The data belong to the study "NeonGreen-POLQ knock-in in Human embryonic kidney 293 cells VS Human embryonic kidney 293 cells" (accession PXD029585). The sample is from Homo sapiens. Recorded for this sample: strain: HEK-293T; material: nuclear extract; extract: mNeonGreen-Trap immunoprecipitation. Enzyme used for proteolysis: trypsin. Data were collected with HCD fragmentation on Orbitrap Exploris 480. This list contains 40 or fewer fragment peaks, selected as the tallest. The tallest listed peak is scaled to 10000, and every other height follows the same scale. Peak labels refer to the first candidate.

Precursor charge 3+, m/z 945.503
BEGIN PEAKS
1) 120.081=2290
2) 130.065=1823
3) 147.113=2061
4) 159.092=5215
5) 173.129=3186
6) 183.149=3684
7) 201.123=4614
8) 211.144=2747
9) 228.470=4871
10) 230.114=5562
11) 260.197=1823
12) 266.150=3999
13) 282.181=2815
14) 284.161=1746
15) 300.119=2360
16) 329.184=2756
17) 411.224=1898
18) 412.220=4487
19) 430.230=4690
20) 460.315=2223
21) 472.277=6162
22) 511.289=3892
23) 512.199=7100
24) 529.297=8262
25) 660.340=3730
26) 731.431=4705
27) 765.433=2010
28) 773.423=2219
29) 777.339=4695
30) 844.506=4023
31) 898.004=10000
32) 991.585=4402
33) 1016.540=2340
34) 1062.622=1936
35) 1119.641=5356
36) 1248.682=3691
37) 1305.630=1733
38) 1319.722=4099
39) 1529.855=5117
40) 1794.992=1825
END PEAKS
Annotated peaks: y1 +K (147.113), y2 +L (260.197), y4 +SL (460.315), y7 +AEA (731.431), y8 +L (844.506), y9 +F (991.585), y10 +A (1062.622), y11 +G (1119.641), y12 +E (1248.682), y13 +A (1319.722), y15 +PL (1529.855), y15^2 (765.433), y18 +PPA (1794.992), y18^2 (898.004), b2 +TV (201.123), b4 +TQ (430.230), b5 +V (529.297), b13 (1305.630), b3-H2O (284.161), b4-H2O (412.220), b5-H2O (511.289), a2 (173.129), internal-PL-CO (183.149), internal-PL (211.144), internal-TQ (230.114), internal-PPA (266.150), internal-APL (282.181), internal-PSD (300.119), internal-VTQ (329.184), internal-PLAE (411.224), internal-PSDPD (512.199), immonium F (120.081)
Candidate peptides:
- TVTQVPSDPDPPAPLAEGAFLAEASLLK - almost certain, 99%
Mods: none
Theoretical neutral mass: 2833.4749 Da
Intensity explained: 80%
Cleavages seen: 15 of 27
Protein match: Zinc finger protein 687 (ZNF687, Q8N1G0)
Protein's organism: Homo sapiens
Observed mass: 2833.487 Da
Residues the ladder does not order: T1-V2, T3-Q4, P6-D10, P11-A13, P14-L15, A22-A24, S25-L26
Apparently also in the isolation window: AHDPLYGSWQGGVDWFATAIGMPVEK (3+, m/z 944.79): y4 (472.277), y6 (660.340), y7 (773.423), y10 (1016.540)